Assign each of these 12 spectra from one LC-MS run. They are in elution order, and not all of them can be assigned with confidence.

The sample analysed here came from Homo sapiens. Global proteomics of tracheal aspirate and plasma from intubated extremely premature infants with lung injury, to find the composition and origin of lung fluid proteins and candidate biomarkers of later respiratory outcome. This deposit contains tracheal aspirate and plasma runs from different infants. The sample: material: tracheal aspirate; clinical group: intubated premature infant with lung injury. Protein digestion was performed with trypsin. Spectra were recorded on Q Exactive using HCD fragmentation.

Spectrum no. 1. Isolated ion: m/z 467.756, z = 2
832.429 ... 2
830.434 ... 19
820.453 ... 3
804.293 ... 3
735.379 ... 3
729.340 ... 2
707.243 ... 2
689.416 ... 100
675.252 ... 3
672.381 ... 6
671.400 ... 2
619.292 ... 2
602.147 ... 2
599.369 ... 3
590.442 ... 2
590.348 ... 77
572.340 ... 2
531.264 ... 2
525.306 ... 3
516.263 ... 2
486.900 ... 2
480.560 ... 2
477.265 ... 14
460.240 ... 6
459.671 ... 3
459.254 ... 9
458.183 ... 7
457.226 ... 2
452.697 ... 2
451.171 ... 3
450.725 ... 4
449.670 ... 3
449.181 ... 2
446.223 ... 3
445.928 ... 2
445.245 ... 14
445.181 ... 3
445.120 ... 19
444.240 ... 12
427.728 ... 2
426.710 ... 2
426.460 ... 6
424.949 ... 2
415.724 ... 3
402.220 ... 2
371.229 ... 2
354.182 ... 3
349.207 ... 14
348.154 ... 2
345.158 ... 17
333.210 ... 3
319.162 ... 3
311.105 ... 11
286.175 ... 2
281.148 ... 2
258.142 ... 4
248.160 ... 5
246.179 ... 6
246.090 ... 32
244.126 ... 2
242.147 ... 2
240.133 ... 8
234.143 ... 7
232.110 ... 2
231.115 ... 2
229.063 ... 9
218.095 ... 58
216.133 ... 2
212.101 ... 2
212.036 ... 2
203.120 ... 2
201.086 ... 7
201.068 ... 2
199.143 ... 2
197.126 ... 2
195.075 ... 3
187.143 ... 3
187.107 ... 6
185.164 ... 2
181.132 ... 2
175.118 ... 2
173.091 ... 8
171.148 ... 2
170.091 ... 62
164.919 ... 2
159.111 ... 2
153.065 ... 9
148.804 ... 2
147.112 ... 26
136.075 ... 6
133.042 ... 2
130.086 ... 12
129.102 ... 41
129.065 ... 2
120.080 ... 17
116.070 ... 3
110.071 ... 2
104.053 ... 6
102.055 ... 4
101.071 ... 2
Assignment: NMVLQTTK, 0.99
Modifications: none; Explained intensity: 55%
Ions assigned:
ion	m/z
y1	147.112
y2	248.160
y3	349.207
y4	477.265
y5	590.348
y6	689.416
y7	820.453
b2	246.090
b3	345.158
y1-H2O	129.102
y1-NH3	130.086
y4-H2O	459.254
y4-NH3	460.240
y5-H2O	572.340
y6-H2O	671.400
y7-NH3^2	402.220
b2-NH3	229.063
a2	218.095
internal-MV-CO	203.120
internal-MV	231.115
internal-LQ	242.147
imm Q	101.071
imm M	104.053

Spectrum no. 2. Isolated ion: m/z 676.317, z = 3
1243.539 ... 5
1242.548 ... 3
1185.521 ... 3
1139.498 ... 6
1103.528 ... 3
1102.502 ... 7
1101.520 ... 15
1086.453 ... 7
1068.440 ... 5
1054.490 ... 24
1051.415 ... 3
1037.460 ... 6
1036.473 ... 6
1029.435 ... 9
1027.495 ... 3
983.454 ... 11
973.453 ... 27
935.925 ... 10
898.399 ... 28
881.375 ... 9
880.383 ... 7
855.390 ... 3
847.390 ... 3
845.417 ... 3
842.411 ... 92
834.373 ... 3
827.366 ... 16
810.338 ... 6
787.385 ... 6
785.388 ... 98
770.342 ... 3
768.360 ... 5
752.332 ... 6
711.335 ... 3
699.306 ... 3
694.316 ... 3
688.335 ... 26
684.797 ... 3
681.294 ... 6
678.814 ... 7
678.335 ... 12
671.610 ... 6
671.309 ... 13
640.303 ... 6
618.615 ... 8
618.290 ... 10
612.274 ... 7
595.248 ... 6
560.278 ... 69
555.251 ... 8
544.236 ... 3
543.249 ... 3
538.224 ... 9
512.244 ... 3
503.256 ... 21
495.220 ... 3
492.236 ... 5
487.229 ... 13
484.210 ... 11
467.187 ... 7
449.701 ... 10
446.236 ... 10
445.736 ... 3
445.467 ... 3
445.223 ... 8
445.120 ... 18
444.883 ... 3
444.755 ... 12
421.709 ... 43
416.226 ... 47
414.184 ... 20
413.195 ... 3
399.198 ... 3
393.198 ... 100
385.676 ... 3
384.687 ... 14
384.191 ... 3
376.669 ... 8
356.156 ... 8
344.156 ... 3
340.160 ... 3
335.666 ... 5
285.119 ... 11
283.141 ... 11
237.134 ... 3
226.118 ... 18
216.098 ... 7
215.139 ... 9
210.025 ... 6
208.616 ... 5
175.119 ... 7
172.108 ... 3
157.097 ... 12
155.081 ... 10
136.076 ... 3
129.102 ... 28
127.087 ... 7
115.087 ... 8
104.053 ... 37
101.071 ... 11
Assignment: [Acetyl]-AAKSDGAAASASPDPEGAAGGAR, 0.80; other, 0.20
Ions assigned:
ion	m/z
y1	175.119
y8	688.335
b3^2	157.097
b9	785.388
b9^2	393.198
b14	1242.548
b19^2	834.373
y8-NH3	671.309
y8-H2O^2	335.666
b6-NH3	555.251
b9-NH3	768.360
b9-H2O^2	384.191
b9-NH3^2	384.687
b10-NH3	855.390

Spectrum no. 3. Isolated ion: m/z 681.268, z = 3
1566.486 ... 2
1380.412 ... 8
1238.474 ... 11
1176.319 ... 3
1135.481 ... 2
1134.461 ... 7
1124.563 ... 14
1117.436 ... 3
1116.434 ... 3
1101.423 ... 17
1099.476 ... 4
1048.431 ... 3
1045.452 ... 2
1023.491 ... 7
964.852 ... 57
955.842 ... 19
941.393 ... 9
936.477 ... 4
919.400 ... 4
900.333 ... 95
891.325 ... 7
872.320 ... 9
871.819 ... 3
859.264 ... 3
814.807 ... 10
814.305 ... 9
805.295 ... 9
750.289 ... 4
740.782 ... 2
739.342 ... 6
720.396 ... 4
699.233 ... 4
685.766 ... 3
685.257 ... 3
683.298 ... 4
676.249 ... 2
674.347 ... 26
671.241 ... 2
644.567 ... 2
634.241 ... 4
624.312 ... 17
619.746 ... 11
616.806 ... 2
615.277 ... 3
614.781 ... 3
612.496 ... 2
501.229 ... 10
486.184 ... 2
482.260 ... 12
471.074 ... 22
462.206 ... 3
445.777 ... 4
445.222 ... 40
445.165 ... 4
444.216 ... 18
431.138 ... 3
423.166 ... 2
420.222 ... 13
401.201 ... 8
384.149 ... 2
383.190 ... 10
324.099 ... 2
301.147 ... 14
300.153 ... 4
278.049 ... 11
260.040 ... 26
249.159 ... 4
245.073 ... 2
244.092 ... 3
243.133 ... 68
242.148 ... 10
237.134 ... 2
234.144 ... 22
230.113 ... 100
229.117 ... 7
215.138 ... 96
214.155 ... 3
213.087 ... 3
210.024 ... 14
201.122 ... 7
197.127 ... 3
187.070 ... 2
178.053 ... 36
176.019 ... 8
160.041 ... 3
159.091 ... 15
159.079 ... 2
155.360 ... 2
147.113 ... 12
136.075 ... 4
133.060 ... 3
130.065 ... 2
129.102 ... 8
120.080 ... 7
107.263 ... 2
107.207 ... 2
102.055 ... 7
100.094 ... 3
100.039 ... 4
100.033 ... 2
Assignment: IEGDEEMHC[Carbamidomethyl]SDDGFWSK, 0.99
Modifications: carbamidomethylation on C9; Explained intensity: 49%
Ions assigned:
ion	m/z
y1	147.113
y2	234.144
y3	420.222
y5	624.312
y6	739.342
y8	941.393
y9	1101.423
y10	1238.474
y10^2	619.746
y11^2	685.257
y13^2	814.305
y14^2	871.819
y15^2	900.333
y16^2	964.852
b2	243.133
b3	300.153
y1-H2O	129.102
y12-H2O^2	740.782
y13-H2O^2	805.295
y15-H2O^2	891.325
y16-H2O^2	955.842
a2	215.138
internal-EG	187.070
internal-EGDE	431.138
imm E	102.055
imm F	120.080
imm W	159.091
y13^2+i	814.807

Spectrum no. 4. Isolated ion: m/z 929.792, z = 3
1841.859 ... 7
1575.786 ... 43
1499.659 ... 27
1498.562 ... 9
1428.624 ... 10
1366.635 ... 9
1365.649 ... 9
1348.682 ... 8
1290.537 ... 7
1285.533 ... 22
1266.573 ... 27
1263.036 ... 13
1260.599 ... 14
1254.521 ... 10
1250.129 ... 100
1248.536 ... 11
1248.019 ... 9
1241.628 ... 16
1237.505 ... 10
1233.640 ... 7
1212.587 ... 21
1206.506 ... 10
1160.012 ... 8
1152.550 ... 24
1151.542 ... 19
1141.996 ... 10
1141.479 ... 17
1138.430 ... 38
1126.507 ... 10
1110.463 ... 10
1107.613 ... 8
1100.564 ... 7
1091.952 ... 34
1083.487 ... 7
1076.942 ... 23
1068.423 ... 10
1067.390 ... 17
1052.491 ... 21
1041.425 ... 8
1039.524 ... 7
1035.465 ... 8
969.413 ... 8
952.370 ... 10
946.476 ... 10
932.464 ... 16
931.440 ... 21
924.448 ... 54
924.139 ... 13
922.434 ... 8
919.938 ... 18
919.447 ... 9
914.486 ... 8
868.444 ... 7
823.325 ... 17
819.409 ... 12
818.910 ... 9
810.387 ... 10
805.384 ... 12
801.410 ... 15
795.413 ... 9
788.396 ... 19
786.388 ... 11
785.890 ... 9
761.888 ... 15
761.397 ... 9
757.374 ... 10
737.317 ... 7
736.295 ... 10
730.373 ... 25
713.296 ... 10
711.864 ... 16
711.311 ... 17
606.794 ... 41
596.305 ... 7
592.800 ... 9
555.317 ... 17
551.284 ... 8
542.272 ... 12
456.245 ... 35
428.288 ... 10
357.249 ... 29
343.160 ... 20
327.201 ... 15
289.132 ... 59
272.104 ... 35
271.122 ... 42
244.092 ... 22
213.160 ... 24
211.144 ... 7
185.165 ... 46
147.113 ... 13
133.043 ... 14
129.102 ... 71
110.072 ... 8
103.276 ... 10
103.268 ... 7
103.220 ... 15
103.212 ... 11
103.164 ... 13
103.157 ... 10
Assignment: C[Carbamidomethyl]KPVNTFVHEPLVDVQNVC[Carbamidomethyl]FQEK, 0.99
Modifications: carbamidomethylation on C1 and carbamidomethylation on C19; Explained intensity: 43%
Ions assigned:
ion	m/z
y1	147.113
y4	551.284
y5	711.311
y6	810.387
y8	1052.491
y9	1151.542
y10	1266.573
y11	1365.649
y13	1575.786
y13^2	788.396
y15	1841.859
y21^2	1250.129
b2	289.132
b8	946.476
b9^2	542.272
b10	1212.587
b10^2	606.794
b12^2	711.864
b13^2	761.397
b14^2	818.910
b15^2	868.444
b16^2	932.464
y1-H2O	129.102
y8-NH3	1035.465
y21-NH3^2	1241.628
b2-H2O	271.122
b2-NH3	272.104
a1	133.043
internal-DVQ	343.160
imm H	110.072
b14^2+i	819.409
y9+i	1152.550

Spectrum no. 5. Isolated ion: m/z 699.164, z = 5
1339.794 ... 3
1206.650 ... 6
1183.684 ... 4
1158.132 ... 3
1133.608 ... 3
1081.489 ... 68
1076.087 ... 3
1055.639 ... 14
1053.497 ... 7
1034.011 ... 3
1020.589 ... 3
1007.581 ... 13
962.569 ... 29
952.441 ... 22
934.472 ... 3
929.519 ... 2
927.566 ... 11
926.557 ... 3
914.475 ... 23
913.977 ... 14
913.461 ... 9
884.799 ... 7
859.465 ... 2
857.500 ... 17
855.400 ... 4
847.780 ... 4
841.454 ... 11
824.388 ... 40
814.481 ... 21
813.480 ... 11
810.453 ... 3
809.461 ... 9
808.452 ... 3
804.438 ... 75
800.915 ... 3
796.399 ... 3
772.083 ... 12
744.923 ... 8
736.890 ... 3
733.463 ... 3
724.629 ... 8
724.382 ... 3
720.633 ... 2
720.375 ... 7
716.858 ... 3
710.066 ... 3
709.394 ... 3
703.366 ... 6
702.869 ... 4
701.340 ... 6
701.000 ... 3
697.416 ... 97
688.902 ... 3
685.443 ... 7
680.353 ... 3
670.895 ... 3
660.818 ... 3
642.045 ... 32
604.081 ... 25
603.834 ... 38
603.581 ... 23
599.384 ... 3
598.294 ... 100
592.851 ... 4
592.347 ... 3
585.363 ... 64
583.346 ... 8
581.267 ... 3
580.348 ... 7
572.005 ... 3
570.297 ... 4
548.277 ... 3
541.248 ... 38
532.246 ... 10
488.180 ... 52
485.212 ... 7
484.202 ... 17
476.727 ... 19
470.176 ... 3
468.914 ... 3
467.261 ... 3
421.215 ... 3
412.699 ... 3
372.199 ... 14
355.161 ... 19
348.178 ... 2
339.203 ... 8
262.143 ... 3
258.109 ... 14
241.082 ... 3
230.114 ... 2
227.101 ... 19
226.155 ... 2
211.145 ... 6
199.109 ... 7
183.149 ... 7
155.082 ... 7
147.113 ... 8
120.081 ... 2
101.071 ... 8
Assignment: SRQPEPEQEPGMSDPLPKPLRDPLPDPLLDK, 0.99
Modifications: none; Explained intensity: 61%
Ions assigned:
ion	m/z
y1	147.113
y2	262.143
y5	585.363
y9	1007.581
y13^2	744.923
y15^2	857.500
y15^3	572.005
y17^2	962.569
y17^3	642.045
y19^3	709.394
y21^3	772.083
y22^3	804.438
b3	372.199
b5	598.294
b6^2	348.178
b7	824.388
b7^2	412.699
b8	952.441
b8^2	476.727
b9	1081.489
b9^2	541.248
b19^3	701.000
b5-NH3	581.267
b9-H2O^2	532.246
a5	570.297
a7	796.399
a9	1053.497
internal-PG	155.082
internal-PL-CO	183.149
internal-PE-CO	199.109
internal-PL	211.145
internal-PK	226.155
internal-PE	227.101
internal-EQ-CO	230.114
internal-EQ	258.109
internal-QPE	355.161
internal-EPEQ	484.202
internal-PGMSD	488.180
imm Q	101.071
b19^3+i	701.340

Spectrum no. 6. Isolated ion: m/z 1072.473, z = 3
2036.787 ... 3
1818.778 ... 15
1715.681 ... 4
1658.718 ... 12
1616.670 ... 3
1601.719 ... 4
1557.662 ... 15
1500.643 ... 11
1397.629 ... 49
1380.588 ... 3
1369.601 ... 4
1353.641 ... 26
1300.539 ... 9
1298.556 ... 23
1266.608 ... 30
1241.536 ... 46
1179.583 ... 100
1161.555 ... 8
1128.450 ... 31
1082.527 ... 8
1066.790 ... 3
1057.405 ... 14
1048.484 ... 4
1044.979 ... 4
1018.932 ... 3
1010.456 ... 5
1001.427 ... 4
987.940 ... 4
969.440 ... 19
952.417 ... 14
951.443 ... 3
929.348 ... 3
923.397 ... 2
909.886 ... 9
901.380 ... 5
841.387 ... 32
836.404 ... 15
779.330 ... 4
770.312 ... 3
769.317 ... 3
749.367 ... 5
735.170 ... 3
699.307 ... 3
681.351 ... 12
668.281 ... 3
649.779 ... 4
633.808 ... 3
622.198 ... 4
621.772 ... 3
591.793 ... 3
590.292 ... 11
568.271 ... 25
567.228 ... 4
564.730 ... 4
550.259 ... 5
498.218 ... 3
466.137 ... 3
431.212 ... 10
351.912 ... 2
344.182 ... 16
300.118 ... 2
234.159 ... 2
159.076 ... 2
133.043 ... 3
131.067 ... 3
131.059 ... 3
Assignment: GWDAHTTC[Carbamidomethyl]QALGVC[Carbamidomethyl]GTM[Oxidation]SSPLQC[Carbamidomethyl]IHSPDL, 0.99
Modifications: carbamidomethylation on C8, carbamidomethylation on C14, oxidation on M17 and carbamidomethylation on C23; Explained intensity: 84%
Ions assigned:
ion	m/z
y3	344.182
y4	431.212
y5	568.271
y6	681.351
y7	841.387
y8	969.440
y9	1082.527
y10	1179.583
y10^2	590.292
y11	1266.608
y11^2	633.808
y12	1353.641
y14	1601.719
y16	1818.778
y16^2	909.886
y18^2	987.940
b5	567.228
b6	668.281
b7	769.317
b8	929.348
b9	1057.405
b10	1128.450
b10^2	564.730
b11	1241.536
b12	1298.556
b12^2	649.779
b13	1397.629
b13^2	699.307
b14	1557.662
b14^2	779.330
b19	2036.787
b19^2	1018.932
y5-H2O	550.259
y8-H2O	951.443
y8-NH3	952.417
y10-H2O	1161.555
y16-NH3^2	901.380
b13-NH3	1380.588
b14-H2O^2	770.312
precursor-NH3^3	1066.790
internal-GT	159.076
internal-SPD	300.118
imm C(cam)	133.043

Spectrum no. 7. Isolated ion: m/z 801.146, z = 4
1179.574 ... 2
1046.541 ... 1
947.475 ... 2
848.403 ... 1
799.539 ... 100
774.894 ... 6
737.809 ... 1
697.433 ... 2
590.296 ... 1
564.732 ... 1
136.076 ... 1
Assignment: RPC[Carbamidomethyl]FSSLVVDETYVPPAFSDDKFIFHK, 0.60; other, 0.40
Ions assigned:
ion	m/z
y13^2	774.894
b7	848.403
b8	947.475
b9	1046.541
imm Y	136.076

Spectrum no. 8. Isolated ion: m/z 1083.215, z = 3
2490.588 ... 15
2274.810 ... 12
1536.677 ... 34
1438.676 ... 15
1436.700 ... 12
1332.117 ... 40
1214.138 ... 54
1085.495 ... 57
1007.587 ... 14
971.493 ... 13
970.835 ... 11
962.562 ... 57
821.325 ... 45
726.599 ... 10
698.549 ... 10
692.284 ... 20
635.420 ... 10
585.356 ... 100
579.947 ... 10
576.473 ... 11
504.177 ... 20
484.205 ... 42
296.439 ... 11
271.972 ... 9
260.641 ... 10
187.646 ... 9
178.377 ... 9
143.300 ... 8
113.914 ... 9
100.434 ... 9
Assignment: [Gln->pyro-Glu]-QPEPEQEPGM[Oxidation]SDPLPKPLRDPLPDPLLDK, 0.60; other, 0.40
Ions assigned:
ion	m/z
y5	585.356
y9	1007.587
y17^2	962.562
y22^2	1214.138
b6	692.284
b7	821.325
b24^2	1332.117

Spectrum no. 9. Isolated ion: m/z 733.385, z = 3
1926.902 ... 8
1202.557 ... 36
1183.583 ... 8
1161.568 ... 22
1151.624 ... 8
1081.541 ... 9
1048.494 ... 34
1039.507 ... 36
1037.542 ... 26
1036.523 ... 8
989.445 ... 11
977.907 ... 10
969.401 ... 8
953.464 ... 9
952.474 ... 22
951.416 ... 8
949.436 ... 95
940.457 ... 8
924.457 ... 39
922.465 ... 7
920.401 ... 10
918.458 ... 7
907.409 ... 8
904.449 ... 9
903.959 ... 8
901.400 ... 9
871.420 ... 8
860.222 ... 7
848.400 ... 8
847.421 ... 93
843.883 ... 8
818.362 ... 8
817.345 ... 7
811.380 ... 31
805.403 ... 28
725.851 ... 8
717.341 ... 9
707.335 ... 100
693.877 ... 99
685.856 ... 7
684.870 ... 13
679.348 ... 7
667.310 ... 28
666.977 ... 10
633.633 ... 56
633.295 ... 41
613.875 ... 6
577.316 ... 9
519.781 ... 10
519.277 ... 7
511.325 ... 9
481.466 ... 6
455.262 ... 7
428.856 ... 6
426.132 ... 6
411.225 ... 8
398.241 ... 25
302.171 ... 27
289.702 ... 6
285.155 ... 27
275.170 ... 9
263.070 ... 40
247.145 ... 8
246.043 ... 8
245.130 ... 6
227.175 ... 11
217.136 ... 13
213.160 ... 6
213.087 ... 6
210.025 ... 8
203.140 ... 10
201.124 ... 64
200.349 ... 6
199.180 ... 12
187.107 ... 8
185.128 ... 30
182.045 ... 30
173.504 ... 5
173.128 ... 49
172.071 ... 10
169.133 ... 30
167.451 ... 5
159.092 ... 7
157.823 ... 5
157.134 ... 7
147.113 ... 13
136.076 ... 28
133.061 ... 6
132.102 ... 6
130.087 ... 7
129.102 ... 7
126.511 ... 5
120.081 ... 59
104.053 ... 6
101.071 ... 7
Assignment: LAVDDPEAILLVNQPGSDGFK, 0.90
Modifications: none; Explained intensity: 29%
Ions assigned:
ion	m/z
y1	147.113
y7	707.335
y9	949.436
y10	1048.494
y11	1161.568
b2	185.128
b8	811.380
b9	924.457
b10	1037.542
y1-H2O	129.102
y1-NH3	130.087
y8-NH3	818.362
y13-NH3^2	685.856
a2	157.134
internal-PEAI	411.225
internal-LVNQ	455.262
imm Q	101.071
imm F	120.081

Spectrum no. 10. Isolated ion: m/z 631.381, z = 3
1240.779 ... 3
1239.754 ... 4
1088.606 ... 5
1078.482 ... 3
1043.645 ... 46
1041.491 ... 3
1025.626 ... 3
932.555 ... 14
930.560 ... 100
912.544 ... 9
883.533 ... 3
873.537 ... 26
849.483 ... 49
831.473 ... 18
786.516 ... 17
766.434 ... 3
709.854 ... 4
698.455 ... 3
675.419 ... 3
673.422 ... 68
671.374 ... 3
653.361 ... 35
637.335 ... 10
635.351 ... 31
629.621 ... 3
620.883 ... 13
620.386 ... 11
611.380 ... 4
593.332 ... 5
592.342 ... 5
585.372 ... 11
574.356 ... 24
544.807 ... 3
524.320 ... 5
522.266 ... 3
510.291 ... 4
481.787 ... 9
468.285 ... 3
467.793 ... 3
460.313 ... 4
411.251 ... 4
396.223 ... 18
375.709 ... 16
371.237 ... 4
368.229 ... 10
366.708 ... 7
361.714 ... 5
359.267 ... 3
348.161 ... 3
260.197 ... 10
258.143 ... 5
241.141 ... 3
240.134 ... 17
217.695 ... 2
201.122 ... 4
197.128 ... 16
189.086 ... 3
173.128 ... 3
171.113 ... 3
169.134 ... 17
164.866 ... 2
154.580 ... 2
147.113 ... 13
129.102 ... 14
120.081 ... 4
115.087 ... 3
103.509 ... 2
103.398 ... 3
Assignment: EKPAGGIPVLGSLVNTVLK, 0.99
Modifications: none; Explained intensity: 79%
Ions assigned:
ion	m/z
y1	147.113
y2	260.197
y3	359.267
y4	460.313
y5	574.356
y6	673.422
y8	873.537
y9	930.560
y10	1043.645
y12^2	620.386
b2	258.143
b7	653.361
b8^2	375.709
b9	849.483
b10^2	481.787
y1-H2O	129.102
y9-H2O	912.544
y10-H2O	1025.626
y12-H2O^2	611.380
b2-H2O	240.134
b6-H2O	522.266
b7-H2O	635.351
b8-H2O^2	366.708
b9-H2O	831.473
b12-H2O	1088.606
b12-H2O^2	544.807
internal-PV-CO	169.134
internal-GI	171.113
internal-SL-CO	173.128
internal-PV	197.128
internal-SL	201.122
internal-PAGGI	396.223
y12^2+i	620.883

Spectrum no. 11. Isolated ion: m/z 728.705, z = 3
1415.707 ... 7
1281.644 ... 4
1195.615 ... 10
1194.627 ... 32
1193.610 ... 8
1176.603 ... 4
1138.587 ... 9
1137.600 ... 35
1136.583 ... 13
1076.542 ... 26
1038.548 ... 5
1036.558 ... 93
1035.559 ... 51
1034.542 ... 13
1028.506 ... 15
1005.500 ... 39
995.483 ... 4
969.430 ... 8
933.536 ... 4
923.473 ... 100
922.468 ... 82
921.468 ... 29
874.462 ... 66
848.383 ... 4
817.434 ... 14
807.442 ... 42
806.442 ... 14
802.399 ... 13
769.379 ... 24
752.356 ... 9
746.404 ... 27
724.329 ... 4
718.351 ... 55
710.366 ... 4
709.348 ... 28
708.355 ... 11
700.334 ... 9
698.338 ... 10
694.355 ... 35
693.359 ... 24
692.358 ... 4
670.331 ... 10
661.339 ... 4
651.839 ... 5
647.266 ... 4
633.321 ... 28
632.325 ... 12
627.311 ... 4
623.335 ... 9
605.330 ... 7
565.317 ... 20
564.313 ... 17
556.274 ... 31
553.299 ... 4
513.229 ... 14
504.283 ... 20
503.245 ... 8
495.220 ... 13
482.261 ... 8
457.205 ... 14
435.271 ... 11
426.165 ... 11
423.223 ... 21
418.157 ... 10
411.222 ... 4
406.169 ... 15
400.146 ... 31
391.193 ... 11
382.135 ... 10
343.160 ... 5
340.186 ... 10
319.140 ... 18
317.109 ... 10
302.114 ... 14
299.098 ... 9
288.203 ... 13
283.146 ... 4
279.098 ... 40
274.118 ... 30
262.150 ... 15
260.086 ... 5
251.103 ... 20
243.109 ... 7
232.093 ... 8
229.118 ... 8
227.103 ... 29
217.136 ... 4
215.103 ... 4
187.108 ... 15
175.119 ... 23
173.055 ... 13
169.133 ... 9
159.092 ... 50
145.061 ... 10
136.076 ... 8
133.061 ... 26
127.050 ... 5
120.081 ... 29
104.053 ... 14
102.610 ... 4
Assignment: DVQNVAAAPELAMGALELESR, 0.99
Modifications: none; Explained intensity: 26%
Ions assigned:
ion	m/z
y1	175.119
y2	262.150
y3	391.193
y4	504.283
y5	633.321
y6	746.404
y7	817.434
y8	874.462
y9	1005.500
y10	1076.542
y13	1415.707
y13^2	708.355
y18^2	921.468
b2	215.103
b3	343.160
b4	457.205
b5	556.274
b6	627.311
b7	698.338
b8	769.379
b10	995.483
b8-NH3	752.356
a2	187.108
internal-PEL	340.186
internal-APEL	411.222
imm M	104.053

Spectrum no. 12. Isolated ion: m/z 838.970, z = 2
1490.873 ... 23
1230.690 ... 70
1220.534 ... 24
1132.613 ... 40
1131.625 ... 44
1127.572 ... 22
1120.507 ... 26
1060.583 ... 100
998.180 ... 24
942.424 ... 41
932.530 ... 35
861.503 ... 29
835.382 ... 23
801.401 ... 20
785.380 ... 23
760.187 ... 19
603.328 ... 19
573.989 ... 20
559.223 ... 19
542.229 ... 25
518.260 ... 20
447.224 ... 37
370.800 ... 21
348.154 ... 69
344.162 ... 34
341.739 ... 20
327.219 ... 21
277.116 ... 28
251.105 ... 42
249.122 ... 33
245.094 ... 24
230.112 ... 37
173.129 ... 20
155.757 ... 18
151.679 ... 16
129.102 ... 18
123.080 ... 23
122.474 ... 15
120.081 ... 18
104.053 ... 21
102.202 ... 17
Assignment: EFAVVAGAAGASVSVTLK, 0.90
Modifications: none; Explained intensity: 40%
Ions assigned:
ion	m/z
y9	861.503
y10	932.530
y12	1060.583
y13	1131.625
y14	1230.690
b2	277.116
b3	348.154
b4	447.224
y1-H2O	129.102
a2	249.122
imm F	120.081